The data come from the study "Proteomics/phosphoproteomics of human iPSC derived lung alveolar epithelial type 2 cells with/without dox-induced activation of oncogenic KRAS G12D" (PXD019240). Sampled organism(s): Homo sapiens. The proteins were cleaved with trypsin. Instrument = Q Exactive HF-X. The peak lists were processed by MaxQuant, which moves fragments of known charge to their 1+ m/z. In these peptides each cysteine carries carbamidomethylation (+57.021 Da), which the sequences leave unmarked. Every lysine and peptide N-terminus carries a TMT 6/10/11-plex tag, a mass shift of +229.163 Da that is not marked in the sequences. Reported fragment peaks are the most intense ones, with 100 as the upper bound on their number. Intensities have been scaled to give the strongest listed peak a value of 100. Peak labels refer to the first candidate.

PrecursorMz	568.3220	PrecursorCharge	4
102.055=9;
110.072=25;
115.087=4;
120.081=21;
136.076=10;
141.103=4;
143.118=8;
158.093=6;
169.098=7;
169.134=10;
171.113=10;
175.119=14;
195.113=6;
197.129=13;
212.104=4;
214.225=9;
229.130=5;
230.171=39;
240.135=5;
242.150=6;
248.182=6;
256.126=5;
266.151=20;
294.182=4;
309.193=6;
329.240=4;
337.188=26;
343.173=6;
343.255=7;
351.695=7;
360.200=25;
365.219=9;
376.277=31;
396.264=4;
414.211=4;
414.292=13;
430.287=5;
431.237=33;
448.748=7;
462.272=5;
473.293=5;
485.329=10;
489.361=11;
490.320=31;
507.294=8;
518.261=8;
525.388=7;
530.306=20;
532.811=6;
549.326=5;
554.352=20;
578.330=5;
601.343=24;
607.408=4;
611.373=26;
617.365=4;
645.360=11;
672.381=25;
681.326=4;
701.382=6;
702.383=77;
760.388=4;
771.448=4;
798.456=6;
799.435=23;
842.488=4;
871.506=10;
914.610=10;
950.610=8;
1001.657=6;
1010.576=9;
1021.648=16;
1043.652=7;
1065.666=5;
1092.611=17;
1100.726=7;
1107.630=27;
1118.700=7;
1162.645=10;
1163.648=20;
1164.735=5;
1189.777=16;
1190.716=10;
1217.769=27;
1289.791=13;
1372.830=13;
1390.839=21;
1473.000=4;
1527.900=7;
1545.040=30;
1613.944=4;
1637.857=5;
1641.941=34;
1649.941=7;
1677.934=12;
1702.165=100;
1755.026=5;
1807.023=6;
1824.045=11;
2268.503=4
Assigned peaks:
y1 +R 175.119
y4 +GGA 360.200
y5 +A 431.237
y6 +V 530.306
y7 +A 601.343
y8 +A 672.381
y9 +V 771.448
y10 +A 842.488
y12 +PA 1010.576
y13 +P 1107.630
b1 +L 343.255
b2 +A 414.292
b3 +A 485.329
b4 +C 645.360
b5 +G 702.383
b6 +P 799.435
b9 +PPV 1092.611
b10 +A 1163.648
y1-NH3 158.093
y2-NH3 229.130
y4-NH3 343.173
y5-NH3 414.211
y11-NH3++ 448.748
a4 617.365
int(PAA) 240.135
int(AAV) 242.150
int(APP) 266.151
int(PPV) 294.182
int(APPA) 337.188
int(PPVA) 365.219
int(PPPVA) 462.272
int(PPAAVA) 507.294
cleaved tag 230.171
Possible identities:
- LAACGPPPVAPPAAVAAVAGGAR (confidence 99%)
Mods: only the fixed ones
Precursor mass error: +0.9 ppm
Share of listed intensity explained: 40%
Cleavages seen: 17 of 22
Protein: Insulin-like growth factor-binding protein 2 (IGFBP2, P18065)
Location: 50-72
Observed mass: 2269.259 Da
Order not fixed by the main ion series: P7-V9, P12-A13, G20-A22